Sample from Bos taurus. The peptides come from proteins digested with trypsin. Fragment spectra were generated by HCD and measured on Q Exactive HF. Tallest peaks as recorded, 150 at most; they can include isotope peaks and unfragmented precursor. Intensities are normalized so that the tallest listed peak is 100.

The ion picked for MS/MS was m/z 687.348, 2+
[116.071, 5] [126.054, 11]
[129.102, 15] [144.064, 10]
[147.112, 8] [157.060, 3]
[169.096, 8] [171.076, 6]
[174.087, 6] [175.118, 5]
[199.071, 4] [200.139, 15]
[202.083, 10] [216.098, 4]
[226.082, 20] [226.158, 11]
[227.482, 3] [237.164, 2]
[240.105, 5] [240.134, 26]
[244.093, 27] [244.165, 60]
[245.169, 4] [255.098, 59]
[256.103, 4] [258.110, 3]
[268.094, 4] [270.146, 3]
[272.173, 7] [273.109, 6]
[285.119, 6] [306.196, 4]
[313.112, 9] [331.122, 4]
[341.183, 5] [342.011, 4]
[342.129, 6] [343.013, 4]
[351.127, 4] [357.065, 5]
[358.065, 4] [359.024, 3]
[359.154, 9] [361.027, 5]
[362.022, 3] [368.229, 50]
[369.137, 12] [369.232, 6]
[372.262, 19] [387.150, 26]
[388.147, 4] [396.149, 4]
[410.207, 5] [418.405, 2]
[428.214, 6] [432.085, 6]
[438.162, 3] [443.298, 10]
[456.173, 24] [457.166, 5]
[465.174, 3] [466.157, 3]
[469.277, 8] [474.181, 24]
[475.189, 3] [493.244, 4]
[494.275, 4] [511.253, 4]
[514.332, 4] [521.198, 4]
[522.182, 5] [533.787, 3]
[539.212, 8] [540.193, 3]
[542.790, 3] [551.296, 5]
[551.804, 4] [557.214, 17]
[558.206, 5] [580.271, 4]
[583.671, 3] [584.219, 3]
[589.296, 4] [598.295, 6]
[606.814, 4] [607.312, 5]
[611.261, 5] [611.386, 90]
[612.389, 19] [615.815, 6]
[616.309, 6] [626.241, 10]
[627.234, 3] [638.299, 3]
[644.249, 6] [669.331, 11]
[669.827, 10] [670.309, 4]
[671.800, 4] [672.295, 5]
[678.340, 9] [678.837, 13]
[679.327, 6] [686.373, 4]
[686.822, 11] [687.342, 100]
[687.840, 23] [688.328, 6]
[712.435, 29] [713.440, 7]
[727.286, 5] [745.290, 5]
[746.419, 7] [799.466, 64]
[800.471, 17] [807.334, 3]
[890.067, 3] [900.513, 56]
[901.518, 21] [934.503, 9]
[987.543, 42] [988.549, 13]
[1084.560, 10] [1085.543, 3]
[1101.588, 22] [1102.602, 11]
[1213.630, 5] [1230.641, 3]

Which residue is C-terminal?
Lysine (K).

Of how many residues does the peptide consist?
The peptide has 13 residues.

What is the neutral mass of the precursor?
1372.681 Da; that is (m/z − 1.00728) times 2.

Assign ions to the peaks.
147.112  y1 +K
244.165  y2 +P
372.262  y3 +K
443.298  y4 +A
514.332  y5 +A
611.386  y6 +P
306.196  y6 2+
712.435  y7 +T
799.466  y8 +S
900.513  y9 +T
987.543  y10 +S
494.275  y10 2+
1101.588  y11 +N
551.296  y11 2+
1230.641  y12 +E
615.815  y12 2+
144.064  b1 +[Acetyl]-T
273.109  b2 +E
387.150  b3 +N
474.181  b4 +S
129.102  y1-H2O
1084.560  y11-NH3
542.790  y11-NH3 2+
606.814  y12-H2O 2+
607.312  y12-NH3 2+
255.098  b2-H2O
369.137  b3-H2O
456.173  b4-H2O
557.214  b5-H2O
558.206  b5-NH3
644.249  b6-H2O
745.290  b7-H2O
116.071  a1
359.154  a3
678.340  parent-H2O 2+
678.837  parent-NH3 2+
169.096  int(PA)
174.087  int(NS-CO)
200.139  int(AK)
202.083  int(NS)
216.098  int(EN-CO)
226.082  int(EN-H2O)
240.134  int(PAA)
244.093  int(EN)
270.146  int(TPA)
313.112  int(ENS-H2O)
331.122  int(ENS)
341.183  int(TPAA)
368.229  int(PAAK)
245.169  y2 isotope
256.103  b2-H2O isotope
369.232  int(PAAK) isotope
475.189  b4 isotope
612.389  y6 isotope
713.440  y7 isotope
800.471  y8 isotope
901.518  y9 isotope
988.549  y10 isotope

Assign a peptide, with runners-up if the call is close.
[Acetyl]-TENSTSTPAAKPK
ID confidence: 99%

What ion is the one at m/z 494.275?
The peak at m/z 494.275 is y10 2+: the last 10 residues (STSTPAAKPK), charge 2+.

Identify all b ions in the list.
b1, b2, b3 and b4.

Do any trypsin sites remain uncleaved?
The peptide contains none.

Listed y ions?
y1, y2, y3, y4, y5, y6, y7, y8, y9, y10, y11 and y12.